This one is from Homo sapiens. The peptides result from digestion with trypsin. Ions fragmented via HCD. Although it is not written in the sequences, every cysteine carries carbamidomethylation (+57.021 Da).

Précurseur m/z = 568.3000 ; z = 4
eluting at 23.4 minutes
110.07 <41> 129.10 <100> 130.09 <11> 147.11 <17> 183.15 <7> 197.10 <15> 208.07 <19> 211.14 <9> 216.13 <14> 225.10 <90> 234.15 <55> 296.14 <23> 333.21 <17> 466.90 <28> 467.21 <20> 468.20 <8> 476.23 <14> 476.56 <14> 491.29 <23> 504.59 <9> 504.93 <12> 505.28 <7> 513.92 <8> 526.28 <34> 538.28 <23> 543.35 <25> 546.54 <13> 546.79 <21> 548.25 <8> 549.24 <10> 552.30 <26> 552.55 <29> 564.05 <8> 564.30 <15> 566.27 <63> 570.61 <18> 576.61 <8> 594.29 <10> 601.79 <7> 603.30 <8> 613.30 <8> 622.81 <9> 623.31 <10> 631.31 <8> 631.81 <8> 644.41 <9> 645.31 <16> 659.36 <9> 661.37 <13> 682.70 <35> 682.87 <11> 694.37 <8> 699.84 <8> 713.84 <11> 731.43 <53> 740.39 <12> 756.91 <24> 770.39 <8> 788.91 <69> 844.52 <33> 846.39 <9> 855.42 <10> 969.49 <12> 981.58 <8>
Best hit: SHANGVKPDVM[+15.9949]HHISTPLVSK
Confidence: 0.99
Precursor error: +3.1 ppm; Matched intensity: 83%; Bond coverage: 16 of 20; Source protein: E3 ubiquitin-protein ligase pellino homolog 3 (PELI3, Q8N2H9); Location: 98-118; Neutral mass: 2269.171 Da
Assignments:
y1	147.11
y2	234.15
y3	333.21
y5	543.35
y6	644.41
y7	731.43
y8	844.52
y9	981.58
y9++	491.29
y12++	682.87
y13++	740.39
y14++	788.91
y14+++	526.28
y19+++	682.70
y20++++	546.54
b2	225.10
b3	296.14
b5	467.21
b6	566.27
b7	694.37
b12++	645.31
b13++	713.84
b13+++	476.23
b14++	770.39
b14+++	513.92
b16+++	576.61
b18++	969.49
y1-H2O	129.10
y1-NH3	130.09
y2-H2O	216.13
y14-CH4SO++	756.91
b6-NH3	549.24
b16-H2O++	855.42
a2	197.10
a6	538.28
parent-CH4SO++++	552.30
parent-NH3++++	564.05
internal-PL-CO	183.15
internal-PL	211.14
immonium H	110.07
b13+++ M+1	476.56
y20++++ M+1	546.79
parent-CH4SO++++ M+1	552.55
parent-NH3++++ M+1	564.30